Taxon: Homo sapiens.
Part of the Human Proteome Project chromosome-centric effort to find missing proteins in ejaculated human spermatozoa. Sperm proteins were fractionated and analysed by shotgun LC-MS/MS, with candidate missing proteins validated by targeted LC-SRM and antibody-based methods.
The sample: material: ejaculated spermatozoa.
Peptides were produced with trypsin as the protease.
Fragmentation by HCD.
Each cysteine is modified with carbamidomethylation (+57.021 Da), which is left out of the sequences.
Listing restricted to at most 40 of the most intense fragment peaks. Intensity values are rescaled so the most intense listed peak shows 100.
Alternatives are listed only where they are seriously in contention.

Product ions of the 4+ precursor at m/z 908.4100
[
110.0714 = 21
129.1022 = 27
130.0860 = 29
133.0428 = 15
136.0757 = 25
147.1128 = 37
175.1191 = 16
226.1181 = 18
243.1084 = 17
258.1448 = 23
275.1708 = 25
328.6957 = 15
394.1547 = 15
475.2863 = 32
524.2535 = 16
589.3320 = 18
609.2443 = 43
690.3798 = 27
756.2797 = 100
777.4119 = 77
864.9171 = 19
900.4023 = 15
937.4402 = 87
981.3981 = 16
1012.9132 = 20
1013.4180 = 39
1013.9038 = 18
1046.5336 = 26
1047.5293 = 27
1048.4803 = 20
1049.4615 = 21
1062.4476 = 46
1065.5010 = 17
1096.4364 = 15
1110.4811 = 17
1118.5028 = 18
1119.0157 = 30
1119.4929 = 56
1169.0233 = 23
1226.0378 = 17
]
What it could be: {"CIHSGAMPQNYQDSLGHEVIVNN[Deamidated]QCSTNSLQK": "40%", "CIHSGAMPQNYQDSLGHEVIVN[Deamidated]NQCSTNSLQK": "25%", "CIHSGAMPQNYQDSLGHEVIVNNQCSTNSLQK as its M+1 isotope": "20%", "anything else": "15%"}
Protein match: A-kinase anchor protein 4 (AKAP4, Q5JQC9)
Protein positions: 741-772
Taxon: Homo sapiens
Precursor neutral mass: 3629.611 Da
Interpreted peaks, assuming the first:
| m/z | ion |
|---|---|
| 110.0714 | imm(H) |
| 129.1022 | y1-18 |
| 130.0860 | y1-17 |
| 133.0428 | a1 |
| 136.0757 | imm(Y) |
| 147.1128 | y1 |
| 226.1181 | internal PQ |
| 243.1084 | internal QN |
| 258.1448 | y2-17 |
| 275.1708 | y2 |
| 475.2863 | y4 |
| 524.2535 | y9-18(2+) |
| 589.3320 | y5 |
| 690.3798 | y6 |
| 777.4119 | y7 |
| 937.4402 | y8 |
| 1013.4180 | b18(2+) |
| 1048.4803 | y9-17 |
| 1065.5010 | y9 |
| 1110.4811 | b20-18(2+) |
| 1119.4929 | b20(2+) |
| 1169.0233 | b21(2+) |